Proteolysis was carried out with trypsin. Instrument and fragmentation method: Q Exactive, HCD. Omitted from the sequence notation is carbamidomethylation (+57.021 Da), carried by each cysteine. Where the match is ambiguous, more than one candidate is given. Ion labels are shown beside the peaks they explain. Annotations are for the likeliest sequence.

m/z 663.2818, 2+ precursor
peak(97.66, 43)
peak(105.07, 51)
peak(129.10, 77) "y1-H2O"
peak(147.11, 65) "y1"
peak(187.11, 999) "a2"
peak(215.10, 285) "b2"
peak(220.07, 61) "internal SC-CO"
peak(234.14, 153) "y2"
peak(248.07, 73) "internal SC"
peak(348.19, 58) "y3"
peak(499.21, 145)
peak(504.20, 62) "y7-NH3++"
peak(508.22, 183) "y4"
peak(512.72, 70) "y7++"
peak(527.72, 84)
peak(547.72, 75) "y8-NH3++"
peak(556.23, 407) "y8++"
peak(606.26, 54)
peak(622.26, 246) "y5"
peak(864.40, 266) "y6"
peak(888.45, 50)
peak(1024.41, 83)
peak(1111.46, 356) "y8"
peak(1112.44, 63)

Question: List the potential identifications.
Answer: DVSCK(gg)NCNSK
Reliability: 0.99
Close rivals: -